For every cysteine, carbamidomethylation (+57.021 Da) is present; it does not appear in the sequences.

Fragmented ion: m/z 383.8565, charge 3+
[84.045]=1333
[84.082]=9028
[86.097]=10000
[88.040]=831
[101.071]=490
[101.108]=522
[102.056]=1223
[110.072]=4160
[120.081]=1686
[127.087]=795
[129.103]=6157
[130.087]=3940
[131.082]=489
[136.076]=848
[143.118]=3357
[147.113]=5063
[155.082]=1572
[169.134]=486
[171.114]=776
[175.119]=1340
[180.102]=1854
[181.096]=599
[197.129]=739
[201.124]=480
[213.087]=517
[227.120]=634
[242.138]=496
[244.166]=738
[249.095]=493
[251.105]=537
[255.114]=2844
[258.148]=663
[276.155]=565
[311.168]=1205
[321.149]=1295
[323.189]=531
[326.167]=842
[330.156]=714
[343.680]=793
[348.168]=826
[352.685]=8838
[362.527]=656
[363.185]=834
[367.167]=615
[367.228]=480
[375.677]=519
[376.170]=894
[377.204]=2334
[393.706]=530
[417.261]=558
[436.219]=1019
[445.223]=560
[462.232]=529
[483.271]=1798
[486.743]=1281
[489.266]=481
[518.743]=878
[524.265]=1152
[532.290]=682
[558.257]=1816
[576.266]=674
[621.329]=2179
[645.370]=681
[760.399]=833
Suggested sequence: LM(ox)EDLDRNK
Est. probability: 99%
Modified residues: oxidation on M2
Mass error: -1.7 ppm
Matched intensity: 46%
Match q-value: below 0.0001
Source protein: Protein S100-A6 (S100A6, P06703)
Organism: Homo sapiens
Precursor neutral mass: 1148.548 Da
Order not shown by the fragments: none
Peak labels:
86.097  L/I immonium
84.082  K-NH3 immonium
129.103  y1-H2O
147.113  y1
130.087  y1-NH3
84.045  E-H2O immonium
486.743  y8-CH4SO++
102.056  E immonium
436.219  y7-H2O++
518.743  y8++
760.399  y6
88.040  D immonium
197.129  b2-CH4SO
532.290  y4
645.370  y5
362.527  precursor-CH4SO+++
445.223  y7++
417.261  y3
323.189  y5++
101.108  K immonium
131.082  y2++

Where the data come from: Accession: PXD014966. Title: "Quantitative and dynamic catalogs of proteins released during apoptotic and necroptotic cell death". The sample material stems from Homo sapiens. Recorded for this sample: time: 1 h; method: label-free. Proteolysis was carried out with trypsin. Fragmentation type: HCD.